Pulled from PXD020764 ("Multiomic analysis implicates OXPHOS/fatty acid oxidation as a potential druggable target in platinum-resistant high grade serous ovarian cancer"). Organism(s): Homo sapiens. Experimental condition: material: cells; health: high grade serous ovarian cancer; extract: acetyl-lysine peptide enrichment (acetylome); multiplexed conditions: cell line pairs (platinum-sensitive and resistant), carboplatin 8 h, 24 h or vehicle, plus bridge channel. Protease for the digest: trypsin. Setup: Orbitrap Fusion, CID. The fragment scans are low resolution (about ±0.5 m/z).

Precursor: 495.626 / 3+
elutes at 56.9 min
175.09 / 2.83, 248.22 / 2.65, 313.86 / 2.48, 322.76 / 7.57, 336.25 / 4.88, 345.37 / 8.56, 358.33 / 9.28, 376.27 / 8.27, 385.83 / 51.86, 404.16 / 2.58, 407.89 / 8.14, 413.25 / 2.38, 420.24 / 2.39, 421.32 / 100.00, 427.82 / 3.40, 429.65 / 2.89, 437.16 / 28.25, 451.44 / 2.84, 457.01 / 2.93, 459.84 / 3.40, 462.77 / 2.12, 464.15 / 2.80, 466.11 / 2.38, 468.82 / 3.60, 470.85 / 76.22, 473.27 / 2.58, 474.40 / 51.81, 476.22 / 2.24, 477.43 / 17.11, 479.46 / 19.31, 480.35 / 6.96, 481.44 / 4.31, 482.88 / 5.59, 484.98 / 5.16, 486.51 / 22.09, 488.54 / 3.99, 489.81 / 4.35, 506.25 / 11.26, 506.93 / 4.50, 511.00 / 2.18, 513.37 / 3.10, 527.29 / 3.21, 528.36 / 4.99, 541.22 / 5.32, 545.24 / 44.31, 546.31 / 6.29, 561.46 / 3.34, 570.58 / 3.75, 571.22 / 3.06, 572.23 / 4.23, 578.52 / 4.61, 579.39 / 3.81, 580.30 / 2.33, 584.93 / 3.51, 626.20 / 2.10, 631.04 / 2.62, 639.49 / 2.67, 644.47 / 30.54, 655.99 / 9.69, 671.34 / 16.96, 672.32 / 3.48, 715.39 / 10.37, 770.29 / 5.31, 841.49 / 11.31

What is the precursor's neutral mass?
Mass (neutral) 1483.856 Da, computed as (m/z − 1.00728) × 3.

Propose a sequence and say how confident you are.
(tmt)-AEAAVVAVAEK(ac)R
Confidence in the match: 99%

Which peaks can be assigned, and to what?
y1 = 175.09; y2 = 345.37; y3 = 474.40; y4 = 545.24; y5 = 644.47; y6 = 715.39; y6(2+) = 358.33; y7(2+) = 407.89; b4 = 572.23; b5 = 671.34; b6(2+) = 385.83; b7 = 841.49; b7(2+) = 421.32; b8(2+) = 470.85; b9(2+) = 506.25; b11(2+) = 655.99; y4-18 = 527.29; a3 = 473.27; y4 isotope = 546.31; b5 isotope = 672.32

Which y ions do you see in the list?
y1, y2, y3, y4, y5, y6 and y7.

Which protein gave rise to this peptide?
Selenoprotein H (SELENOH, Q8IZQ5), residues 10 to 21.